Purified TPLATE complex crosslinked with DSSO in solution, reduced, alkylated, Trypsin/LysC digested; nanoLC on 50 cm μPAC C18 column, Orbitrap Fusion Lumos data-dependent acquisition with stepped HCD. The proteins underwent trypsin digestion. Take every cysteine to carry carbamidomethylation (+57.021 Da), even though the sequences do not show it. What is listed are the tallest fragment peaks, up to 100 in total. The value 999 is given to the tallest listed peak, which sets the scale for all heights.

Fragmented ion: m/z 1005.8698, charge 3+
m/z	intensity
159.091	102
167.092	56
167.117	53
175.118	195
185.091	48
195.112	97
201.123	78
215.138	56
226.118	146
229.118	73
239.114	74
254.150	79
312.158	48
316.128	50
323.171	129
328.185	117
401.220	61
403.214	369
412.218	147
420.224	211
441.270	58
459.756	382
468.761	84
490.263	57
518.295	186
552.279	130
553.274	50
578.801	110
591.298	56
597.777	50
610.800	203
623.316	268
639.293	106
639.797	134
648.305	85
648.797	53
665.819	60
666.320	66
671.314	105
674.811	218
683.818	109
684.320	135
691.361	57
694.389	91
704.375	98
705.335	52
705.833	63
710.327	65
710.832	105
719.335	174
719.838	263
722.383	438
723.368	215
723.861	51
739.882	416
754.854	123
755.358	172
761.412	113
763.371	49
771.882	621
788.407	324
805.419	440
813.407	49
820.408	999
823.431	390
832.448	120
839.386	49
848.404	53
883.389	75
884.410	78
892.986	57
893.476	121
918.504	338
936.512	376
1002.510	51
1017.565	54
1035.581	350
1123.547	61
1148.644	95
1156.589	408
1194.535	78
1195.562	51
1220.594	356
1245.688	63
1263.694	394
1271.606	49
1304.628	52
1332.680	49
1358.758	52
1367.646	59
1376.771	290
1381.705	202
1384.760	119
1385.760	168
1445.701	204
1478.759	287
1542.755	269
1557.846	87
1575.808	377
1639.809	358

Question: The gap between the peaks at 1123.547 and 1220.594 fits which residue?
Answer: A residue mass of 97.053, that of proline (P), matches the observed gap of 97.047.

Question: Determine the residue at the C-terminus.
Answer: Arginine, i.e. R.

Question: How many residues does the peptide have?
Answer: It has 29 residues.

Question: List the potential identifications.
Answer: HTALEAVTIVLDLPPPQPGSM[Oxidation]AGLTSIDR
Chance of being right: 99%

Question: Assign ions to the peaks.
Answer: 820.408 y16^2, 771.882 y15^2, 805.419 b8-H2O, 722.383 b7, 739.882 y15-CH4SO^2, 1156.589 b23^2, 1263.694 b12, 823.431 b8, 459.756 b9-H2O^2, 1575.808 y16-CH4SO, 936.512 b9, 403.214 b8-H2O^2, 1639.809 y16, 1220.594 y12, 1035.581 b10, 918.504 b9-H2O, 788.407 y16-CH4SO^2, 1376.771 b13, 1478.759 y15-CH4SO, 1542.755 y15, 623.316 b6, 420.224 PPPQ internal, 1445.701 y14, 610.800 y12^2, 1381.705 y14-CH4SO, 175.118 y1, 518.295 b10^2, 412.218 b8^2, 226.118 PQ internal, 552.279 b5, 323.171 PPQ internal, 832.448 y8, 328.185 VLD internal, 761.412 y7, 578.801 y12-CH4SO^2, 704.375 b7-H2O, 195.112 PP internal, 694.389 a7, 468.761 b9^2, 201.123 VT internal, 239.114 b2, 229.118 LD internal, 666.320 y13-NH3^2, 1245.688 b12-H2O, 1123.547 y11, 665.819 y13-H2O^2, 441.270 IVLD internal, 490.263 y4, 215.138 TI internal, 1017.565 b10-H2O, 167.117 PP-CO internal, 1358.758 b13-H2O, 553.274 y11-H2O^2, 763.371 y15-NH3^2, 312.158 b6^2

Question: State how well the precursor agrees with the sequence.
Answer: The calculated value is m/z 1005.8655, and the resulting error is +4.3 ppm.

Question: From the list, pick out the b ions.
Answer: b2, b5, b6, b7, b8, b9, b10, b12, b13 and b23.